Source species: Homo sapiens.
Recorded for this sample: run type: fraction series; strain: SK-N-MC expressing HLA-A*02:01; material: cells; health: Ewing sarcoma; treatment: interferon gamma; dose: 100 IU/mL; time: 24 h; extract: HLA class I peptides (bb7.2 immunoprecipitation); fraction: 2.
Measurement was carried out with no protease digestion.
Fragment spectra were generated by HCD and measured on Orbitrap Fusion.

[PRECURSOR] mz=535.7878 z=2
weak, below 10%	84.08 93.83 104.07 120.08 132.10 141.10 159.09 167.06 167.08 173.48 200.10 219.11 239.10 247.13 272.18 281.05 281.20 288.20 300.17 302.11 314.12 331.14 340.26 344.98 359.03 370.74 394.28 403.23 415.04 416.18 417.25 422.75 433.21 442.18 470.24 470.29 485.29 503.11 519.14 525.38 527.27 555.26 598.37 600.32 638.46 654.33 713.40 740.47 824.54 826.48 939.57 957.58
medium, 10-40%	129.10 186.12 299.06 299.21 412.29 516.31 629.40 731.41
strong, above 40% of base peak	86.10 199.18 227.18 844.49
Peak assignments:
132.10	y_1
288.20	y_2
417.25	y_3
516.31	y_4
629.40	y_5
314.12	b_3
442.18	b_4
555.26	b_5
654.33	b_6
470.24	b_8^2
527.27	a_5
331.14	internal MAQ
86.10	immonium L/I
Assignment: (-17.03)-QMAQIVERL (99%)
Molecular formula: C46H79N13O14S; Error: +1.9 ppm; Intensity explained: 27%; Cleavages seen: 6 of 8; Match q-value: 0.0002; Species: Homo sapiens
Apparently also in the isolation window: IILGKIWDL/2 at m/z 535.83, with b_2 227.18, y_2 247.13, b_3 340.26, y_3 433.21, b_5 525.38, b_6 638.46, y_6 731.41, b_7 824.54, y_7 844.49, b_8 939.57, y_8 957.58